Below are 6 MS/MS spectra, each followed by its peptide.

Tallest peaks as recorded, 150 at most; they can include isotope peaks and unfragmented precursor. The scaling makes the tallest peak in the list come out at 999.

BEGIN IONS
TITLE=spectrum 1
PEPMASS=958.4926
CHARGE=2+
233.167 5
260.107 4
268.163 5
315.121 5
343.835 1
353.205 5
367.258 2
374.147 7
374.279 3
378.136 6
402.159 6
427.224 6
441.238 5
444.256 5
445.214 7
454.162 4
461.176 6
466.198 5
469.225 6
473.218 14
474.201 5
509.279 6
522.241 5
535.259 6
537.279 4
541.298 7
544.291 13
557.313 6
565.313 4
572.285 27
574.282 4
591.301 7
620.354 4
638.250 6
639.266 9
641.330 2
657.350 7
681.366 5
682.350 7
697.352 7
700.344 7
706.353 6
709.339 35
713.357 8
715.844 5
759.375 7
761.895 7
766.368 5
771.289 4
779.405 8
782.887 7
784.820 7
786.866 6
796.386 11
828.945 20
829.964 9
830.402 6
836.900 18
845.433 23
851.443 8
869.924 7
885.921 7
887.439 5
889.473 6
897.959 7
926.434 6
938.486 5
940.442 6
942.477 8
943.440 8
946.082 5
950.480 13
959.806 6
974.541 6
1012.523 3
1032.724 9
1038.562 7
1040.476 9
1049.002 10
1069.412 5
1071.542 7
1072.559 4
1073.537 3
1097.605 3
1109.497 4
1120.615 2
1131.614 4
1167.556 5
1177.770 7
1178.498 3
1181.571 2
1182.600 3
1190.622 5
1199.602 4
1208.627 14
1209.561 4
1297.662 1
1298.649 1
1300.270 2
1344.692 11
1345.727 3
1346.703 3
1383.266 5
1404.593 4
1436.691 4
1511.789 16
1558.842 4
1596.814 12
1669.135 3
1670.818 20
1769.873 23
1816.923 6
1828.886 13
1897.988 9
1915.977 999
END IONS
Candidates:
1) VC(cam)VNVHSFKPEELMVK (0.90)
Explained intensity: 69% | Backbone bonds with an ion: 12 of 15 | Neutral mass: 1914.971 Da | Residues whose order the peaks leave open: P10-E11, E12-M14
Labelled peaks:
260.11 b2
473.22 b4
544.29 a5
572.29 b5
709.34 b6
779.41 y13++
796.39 b7
828.95 y14++
845.43 y7
926.43 b8-NH3
943.44 b8
1071.54 b9
1120.62 y9
1190.62 y10-NH3
1297.66 b11
1344.69 y11
1670.82 b14
1769.87 b15
1816.92 y15
1915.98 precursor

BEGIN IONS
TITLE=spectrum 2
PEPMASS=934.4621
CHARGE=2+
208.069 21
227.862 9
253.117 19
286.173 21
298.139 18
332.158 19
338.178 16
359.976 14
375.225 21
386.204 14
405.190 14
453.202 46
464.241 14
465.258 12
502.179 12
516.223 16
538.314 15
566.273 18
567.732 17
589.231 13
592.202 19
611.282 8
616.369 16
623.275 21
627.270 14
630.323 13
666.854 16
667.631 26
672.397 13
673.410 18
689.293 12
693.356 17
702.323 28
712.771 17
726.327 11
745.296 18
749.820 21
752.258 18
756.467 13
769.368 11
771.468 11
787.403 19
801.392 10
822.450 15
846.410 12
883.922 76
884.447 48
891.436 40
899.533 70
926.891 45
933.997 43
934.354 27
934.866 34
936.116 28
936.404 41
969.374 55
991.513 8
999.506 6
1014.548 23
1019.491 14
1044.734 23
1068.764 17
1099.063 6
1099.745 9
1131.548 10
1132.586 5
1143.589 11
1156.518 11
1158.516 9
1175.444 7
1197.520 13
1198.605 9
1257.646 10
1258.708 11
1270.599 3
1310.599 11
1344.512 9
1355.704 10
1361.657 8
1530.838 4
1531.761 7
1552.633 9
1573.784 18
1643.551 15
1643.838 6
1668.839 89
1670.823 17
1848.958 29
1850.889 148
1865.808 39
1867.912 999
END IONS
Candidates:
1) SHIDGTNEDQVPVTLSR (0.90)
Explained intensity: 10% | Backbone bonds with an ion: 10 of 16 | Neutral mass: 1866.910 Da | Residues whose order the peaks leave open: S1-H2, G5-T6, P12-T14, L15-R17
Labelled peaks:
338.18 b3
375.23 y3
453.20 b4
611.28 b6
672.40 y6
771.47 y7
899.53 y8
969.37 b9
1014.55 y9
1143.59 y10
1257.65 y11
1643.84 y15

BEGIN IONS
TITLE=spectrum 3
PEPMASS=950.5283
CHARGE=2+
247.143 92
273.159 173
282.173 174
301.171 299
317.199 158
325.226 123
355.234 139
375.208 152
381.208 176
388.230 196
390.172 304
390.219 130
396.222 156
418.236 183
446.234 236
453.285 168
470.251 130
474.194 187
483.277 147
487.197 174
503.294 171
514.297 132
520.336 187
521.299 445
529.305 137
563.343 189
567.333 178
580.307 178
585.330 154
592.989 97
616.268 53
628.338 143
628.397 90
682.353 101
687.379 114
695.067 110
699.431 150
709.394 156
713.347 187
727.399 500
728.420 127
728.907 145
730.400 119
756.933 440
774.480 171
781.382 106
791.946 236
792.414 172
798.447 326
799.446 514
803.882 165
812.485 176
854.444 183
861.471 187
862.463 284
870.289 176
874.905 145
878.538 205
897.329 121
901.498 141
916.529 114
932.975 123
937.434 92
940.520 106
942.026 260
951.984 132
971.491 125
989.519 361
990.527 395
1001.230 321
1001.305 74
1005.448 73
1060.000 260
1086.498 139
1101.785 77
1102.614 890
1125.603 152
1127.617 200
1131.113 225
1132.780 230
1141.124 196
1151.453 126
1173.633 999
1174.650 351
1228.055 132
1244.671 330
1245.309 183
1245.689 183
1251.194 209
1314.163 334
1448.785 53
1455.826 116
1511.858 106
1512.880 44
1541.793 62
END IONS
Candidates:
1) VFAAGPLAALGASLAAMAAAR (0.99)
Explained intensity: 29% | Backbone bonds with an ion: 11 of 20 | Neutral mass: 1899.042 Da | Residues whose order the peaks leave open: V1-F2, P6-L7, G11-A12, S13-M17, A19-R21
Labelled peaks:
247.14 b2
317.20 y3
388.23 y4
446.23 b5
709.39 b8-H2O
727.40 b8
791.95 y18++
798.45 b9
861.47 y9
942.03 precursor-NH3++
971.49 y11-H2O
989.52 y11
990.53 y11 iso1
1102.61 y12
1173.63 y13
1244.67 y14
1511.86 y17

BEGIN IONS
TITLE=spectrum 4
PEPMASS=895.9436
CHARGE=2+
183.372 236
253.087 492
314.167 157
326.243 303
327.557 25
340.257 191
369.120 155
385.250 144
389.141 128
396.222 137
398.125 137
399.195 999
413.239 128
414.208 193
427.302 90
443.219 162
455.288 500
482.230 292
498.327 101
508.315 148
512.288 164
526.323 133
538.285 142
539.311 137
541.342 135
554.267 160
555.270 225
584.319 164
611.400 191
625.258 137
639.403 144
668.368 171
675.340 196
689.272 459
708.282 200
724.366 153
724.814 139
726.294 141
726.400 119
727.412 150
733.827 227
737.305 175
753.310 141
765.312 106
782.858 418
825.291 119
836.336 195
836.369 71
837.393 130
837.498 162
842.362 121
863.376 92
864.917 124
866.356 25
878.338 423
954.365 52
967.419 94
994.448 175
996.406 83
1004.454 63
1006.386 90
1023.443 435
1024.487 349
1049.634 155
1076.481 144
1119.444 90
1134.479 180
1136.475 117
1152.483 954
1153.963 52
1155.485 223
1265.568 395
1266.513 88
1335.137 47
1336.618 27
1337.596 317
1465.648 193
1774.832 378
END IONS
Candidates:
1) IIVEAIEGMC(cam)YLHDK (0.99)
Explained intensity: 36% | Backbone bonds with an ion: 9 of 14 | Neutral mass: 1789.873 Da | Residues whose order the peaks leave open: G8-C10, H13-K15
Labelled peaks:
326.24 b3
399.20 y3
413.24 int. IVEA
455.29 b4
498.33 a5
508.32 b5-H2O
512.29 y4
526.32 b5
639.40 b6
675.34 y5
724.81 y12-NH3++
782.86 y13++
1023.44 y8
1134.48 y9-H2O
1152.48 y9
1265.57 y10
1336.62 y11
1465.65 y12

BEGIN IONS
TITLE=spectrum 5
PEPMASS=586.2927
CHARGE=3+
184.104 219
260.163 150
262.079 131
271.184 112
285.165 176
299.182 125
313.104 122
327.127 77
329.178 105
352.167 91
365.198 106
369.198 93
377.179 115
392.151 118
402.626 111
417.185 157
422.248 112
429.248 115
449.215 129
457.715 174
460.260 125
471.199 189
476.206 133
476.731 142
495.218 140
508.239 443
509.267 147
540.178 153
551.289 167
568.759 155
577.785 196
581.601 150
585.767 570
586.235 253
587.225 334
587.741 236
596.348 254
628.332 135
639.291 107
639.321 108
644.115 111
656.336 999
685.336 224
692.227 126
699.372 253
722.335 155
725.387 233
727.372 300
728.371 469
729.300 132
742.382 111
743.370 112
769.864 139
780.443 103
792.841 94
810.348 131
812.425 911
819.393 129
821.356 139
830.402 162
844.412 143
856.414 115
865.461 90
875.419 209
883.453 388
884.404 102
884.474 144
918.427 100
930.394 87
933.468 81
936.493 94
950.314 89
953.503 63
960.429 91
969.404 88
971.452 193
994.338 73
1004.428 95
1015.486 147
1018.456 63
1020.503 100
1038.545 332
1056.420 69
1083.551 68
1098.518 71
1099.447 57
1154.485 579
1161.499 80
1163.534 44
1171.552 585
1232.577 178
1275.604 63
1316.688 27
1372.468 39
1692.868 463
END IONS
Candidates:
1) RQELEAM(ox)ASELQAHK (0.99)
Explained intensity: 26% | Backbone bonds with an ion: 7 of 14 | Neutral mass: 1755.856 Da | Residues whose order the peaks leave open: R1-Q2, E3-E5, L11-K15
Labelled peaks:
285.17 b2
508.24 b9-NH3++
596.35 y5
639.32 b5-NH3
656.34 b5
699.37 a6
725.39 y6
727.37 b6
812.43 y7
856.41 b7-H2O
865.46 y8-H2O
883.45 y8
1161.50 b10

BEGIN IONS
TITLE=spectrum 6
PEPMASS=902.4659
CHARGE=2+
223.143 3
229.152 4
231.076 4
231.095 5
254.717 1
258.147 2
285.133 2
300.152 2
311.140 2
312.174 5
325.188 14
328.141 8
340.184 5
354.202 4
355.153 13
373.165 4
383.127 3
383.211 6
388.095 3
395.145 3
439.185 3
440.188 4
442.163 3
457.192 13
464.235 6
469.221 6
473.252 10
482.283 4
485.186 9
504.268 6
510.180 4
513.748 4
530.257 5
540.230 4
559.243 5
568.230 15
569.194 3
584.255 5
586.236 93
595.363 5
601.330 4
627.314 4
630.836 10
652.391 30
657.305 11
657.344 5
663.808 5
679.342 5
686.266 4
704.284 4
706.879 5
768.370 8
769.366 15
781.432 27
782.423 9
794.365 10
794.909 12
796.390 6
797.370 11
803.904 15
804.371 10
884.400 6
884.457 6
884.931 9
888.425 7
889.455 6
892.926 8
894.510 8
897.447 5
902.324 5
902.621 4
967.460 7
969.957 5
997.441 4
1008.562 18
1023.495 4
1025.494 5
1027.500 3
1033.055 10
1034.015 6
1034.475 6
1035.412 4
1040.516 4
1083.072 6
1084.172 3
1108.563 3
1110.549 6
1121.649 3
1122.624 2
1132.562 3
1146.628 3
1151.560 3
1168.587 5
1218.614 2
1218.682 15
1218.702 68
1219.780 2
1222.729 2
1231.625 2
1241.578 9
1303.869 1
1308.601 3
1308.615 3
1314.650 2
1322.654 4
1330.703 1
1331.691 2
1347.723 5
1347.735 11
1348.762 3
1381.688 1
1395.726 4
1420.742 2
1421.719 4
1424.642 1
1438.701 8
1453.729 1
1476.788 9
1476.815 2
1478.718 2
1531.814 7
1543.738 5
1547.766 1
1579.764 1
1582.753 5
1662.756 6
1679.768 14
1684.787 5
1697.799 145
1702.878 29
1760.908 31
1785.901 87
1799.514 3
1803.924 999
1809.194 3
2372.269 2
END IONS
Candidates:
1) TPEEEPLNLEGLVAHR (0.90)
Explained intensity: 63% | Backbone bonds with an ion: 13 of 15 | Neutral mass: 1802.917 Da | Residues whose order the peaks leave open: P2-E3, H15-R16
Labelled peaks:
300.15 a3
312.17 y2
383.21 y3
439.19 b4-H2O
457.19 b4
482.28 y4
568.23 b5-H2O
586.24 b5
595.36 y5
601.33 y11-NH3++
652.39 y6
781.43 y7
794.91 y14-NH3++
894.51 y8
1008.56 y9
1023.50 b9
1121.65 y10
1218.70 y11
1322.65 b12
1330.70 y12-NH3
1347.74 y12
1421.72 b13
1476.79 y13
1702.88 y15
1803.92 precursor

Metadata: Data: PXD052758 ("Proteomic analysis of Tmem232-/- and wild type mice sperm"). Organism of origin: Mus musculus. Sperm lysed in 8 M urea with protease inhibitors, sonicated, BCA-quantified, trypsin-digested, TMT-labelled; UPLC coupled to timsTOF Pro; MaxQuant search against UniProt mouse. Proteins were digested with trypsin. The instrument used was timsTOF Pro. Fragment m/z values are singly charged equivalents where a charge could be assigned, and as recorded otherwise.